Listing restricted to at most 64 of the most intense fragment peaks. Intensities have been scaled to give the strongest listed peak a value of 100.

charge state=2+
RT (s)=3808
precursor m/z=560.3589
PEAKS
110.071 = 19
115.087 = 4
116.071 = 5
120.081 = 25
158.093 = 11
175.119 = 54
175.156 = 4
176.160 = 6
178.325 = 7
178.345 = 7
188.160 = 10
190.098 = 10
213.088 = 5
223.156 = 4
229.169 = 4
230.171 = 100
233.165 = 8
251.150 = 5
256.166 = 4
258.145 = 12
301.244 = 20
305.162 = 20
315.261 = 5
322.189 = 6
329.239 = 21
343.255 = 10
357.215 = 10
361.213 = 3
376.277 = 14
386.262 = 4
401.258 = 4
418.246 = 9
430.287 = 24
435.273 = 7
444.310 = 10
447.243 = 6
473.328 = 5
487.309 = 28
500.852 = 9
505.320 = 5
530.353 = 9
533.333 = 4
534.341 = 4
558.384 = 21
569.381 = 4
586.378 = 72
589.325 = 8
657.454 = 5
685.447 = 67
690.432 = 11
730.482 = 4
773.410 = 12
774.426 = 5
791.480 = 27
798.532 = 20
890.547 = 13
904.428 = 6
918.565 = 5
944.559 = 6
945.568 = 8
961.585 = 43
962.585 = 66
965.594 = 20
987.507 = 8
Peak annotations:
120.081,Imm-F
158.093,y1-NH3
175.119,y1
230.171,intact tag
256.166,int(GVV)
258.145,int(TGV)
301.244,a1
305.162,y2-NH3
322.189,y2
329.239,b1
357.215,int(TGVV)
418.246,y3-NH3
430.287,b2
435.273,y3
487.309,b3
534.341,y4
558.384,a4
586.378,b4
657.454,a5
685.447,b5
690.432,y6
791.480,y7
798.532,b6
First choice: [+229.1629]-VTGVVLFR [0.99]
Molecular formula: C50[13C]4H91N12[15N]O12
Monoisotopic mass: 1118.7015 Da
Intensity explained: 59%
Protein's organism: Homo sapiens
Stretches of unproven order: none

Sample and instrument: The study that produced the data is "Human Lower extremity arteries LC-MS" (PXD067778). The sample was obtained from Homo sapiens. Sample details: material: lower extremity artery. Digestion of the proteins employed trypsin. Instrument: TripleTOF 5600, HCD.